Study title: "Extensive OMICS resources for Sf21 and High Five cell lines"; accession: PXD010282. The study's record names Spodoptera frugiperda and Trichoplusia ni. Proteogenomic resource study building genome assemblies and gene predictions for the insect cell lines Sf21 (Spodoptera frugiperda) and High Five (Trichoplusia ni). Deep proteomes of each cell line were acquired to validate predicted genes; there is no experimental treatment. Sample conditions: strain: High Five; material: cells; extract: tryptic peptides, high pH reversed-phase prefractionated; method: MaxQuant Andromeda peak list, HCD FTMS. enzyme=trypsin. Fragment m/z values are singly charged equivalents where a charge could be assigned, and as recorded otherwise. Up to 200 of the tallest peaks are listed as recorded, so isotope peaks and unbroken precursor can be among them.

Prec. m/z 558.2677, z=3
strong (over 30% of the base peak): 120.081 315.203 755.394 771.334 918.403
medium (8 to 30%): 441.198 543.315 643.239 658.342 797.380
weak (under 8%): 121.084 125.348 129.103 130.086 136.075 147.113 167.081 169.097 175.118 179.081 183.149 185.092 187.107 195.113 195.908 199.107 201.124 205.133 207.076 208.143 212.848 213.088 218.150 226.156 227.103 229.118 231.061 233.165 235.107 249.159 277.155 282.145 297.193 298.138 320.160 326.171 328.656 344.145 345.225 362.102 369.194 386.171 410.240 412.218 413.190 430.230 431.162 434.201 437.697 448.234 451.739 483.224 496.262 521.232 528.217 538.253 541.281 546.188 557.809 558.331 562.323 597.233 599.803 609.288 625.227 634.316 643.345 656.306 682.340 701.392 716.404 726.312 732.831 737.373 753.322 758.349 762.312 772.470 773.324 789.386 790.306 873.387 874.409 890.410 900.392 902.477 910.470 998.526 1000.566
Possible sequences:
  KPPSMDDFPDLDPAK (almost certain)
Modified residues: none | Chemical formula: C74H113N17O25S | Calculated mass: 1671.7814 Da | Precursor error: -0.1 ppm | Matched intensity: 81% | Backbone bonds with an ion: 12 of 14 | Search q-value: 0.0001 | Protein: Protein CASC3 (LOC113494111, A0A7E5VIH8) | Location: 198-212 | Precursor neutral mass: 1671.781 Da
Identified fragments:
  120.081 immonium F
  121.084 immonium F 13C
  129.103 y1-H2O
  130.086 y1-NH3
  147.113 y1
  167.081 internal PS-H2O
  169.097 internal PA
  185.092 internal PS
  195.113 internal PP
  201.124 y2-NH3
  208.143 b2-H2O
  213.088 internal PD
  218.150 y2
  226.156 b2
  229.118 internal DL
  231.061 internal DD
  282.145 internal PPS
  297.193 y3-H2O
  315.203 y3
  326.171 internal PDL
  328.656 b6^2
  344.145 internal DLD
  362.102 internal MDD
  369.194 y7-H2O^2
  386.171 b7^2
  410.240 b4
  412.218 y4-H2O
  430.230 y4
  431.162 internal PSMD
  441.198 internal PDLD
  451.739 y8^2
  538.253 internal PDLDP
  541.281 b5
  543.315 y5
  546.188 internal PSMDD
  609.288 internal PDLDPA
  643.239 internal PPSMDD
  656.306 b6
  658.342 y6
  753.322 b7-H2O
  755.394 y7
  771.334 b7
  890.410 a8
  900.392 b8-H2O
  918.403 b8